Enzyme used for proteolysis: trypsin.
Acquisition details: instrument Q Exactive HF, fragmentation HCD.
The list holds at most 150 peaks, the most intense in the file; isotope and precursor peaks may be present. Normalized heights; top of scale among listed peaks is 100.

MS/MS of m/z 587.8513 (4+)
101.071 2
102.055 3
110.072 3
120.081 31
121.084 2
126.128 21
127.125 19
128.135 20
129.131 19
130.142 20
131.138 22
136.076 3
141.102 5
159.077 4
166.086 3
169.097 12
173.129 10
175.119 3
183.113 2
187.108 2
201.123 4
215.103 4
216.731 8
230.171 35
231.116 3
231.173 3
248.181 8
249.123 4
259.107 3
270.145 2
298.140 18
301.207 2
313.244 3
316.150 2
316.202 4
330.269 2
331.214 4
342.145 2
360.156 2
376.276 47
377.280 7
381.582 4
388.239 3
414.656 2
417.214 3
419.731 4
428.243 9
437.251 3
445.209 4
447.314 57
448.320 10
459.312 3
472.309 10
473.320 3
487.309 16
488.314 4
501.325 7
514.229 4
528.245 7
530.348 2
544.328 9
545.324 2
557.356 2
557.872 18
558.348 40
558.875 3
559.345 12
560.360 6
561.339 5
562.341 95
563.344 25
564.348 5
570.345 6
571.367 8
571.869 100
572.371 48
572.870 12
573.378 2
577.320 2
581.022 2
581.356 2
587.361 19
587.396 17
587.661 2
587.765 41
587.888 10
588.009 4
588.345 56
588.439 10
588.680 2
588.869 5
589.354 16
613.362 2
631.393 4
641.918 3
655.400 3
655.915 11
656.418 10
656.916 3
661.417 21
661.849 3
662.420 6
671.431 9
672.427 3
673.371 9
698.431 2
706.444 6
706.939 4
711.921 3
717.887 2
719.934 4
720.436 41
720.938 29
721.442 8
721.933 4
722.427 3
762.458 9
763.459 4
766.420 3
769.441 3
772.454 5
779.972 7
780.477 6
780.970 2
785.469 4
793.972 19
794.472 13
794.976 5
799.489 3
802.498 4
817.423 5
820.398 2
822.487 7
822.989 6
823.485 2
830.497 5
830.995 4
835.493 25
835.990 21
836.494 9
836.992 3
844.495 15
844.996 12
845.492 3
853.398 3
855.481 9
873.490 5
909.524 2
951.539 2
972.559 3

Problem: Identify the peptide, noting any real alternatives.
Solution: {"[+229.1629]-TGVAINK[+229.1629]PAEFTVDAK[+229.1629]": "99%"}

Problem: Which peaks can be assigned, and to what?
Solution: 571.869 b7++, 562.341 y3, 447.314 y2, 572.371 b7++ isotope, 376.276 y1, 720.436 b10++, 558.348 b4, 230.171 intact tag, 120.081 Imm-F, 720.938 b10++ isotope, 835.493 b12-H2O++, 563.344 y3 isotope, 131.138 reporter ion, 835.990 b12-H2O++ isotope, 126.128 reporter ion, 128.135 reporter ion, 130.142 reporter ion, 127.125 reporter ion, 129.131 reporter ion, 793.972 b11++, 298.140 int(PAE), 487.309 b3, 844.495 b12++, 794.472 b11++ isotope, 572.870 b7++ 2nd isotope, 844.996 b12++ isotope, 169.097 int(PA), 655.915 b9++, 448.320 y2 isotope, 656.418 b9++ isotope, 173.129 int(TV-CO), 472.309 int(NK[+229.1629]), 671.431 b5, 836.494 b12-H2O++ 2nd isotope, 762.458 y5, 544.328 y3-H2O, 721.442 b10++ 2nd isotope, 377.280 y1 isotope, 794.976 b11++ 2nd isotope, 141.102 int(PA-CO), 564.348 y3 2nd isotope, 215.103 int(VD), 249.123 int(FT), 445.209 int(PAEF), 488.314 b3 isotope, 201.123 int(TV), 785.469 b6, 763.459 y5 isotope, 845.492 b12++ 2nd isotope, 102.055 Imm-E, 656.916 b9++ 2nd isotope, 231.173 intact tag isotope, 972.559 y14-NH3++, 388.239 b2, 655.400 int(K[+229.1629]PAE), 836.992 b12-H2O++ 3rd isotope, 459.312 a3, 711.921 b10-NH3++, 187.108 int(VD-CO), 909.524 y6, 121.084 Imm-F isotope, 951.539 b14++, 316.150 int(TVD), 530.348 a4, 183.113 int(TV-H2O)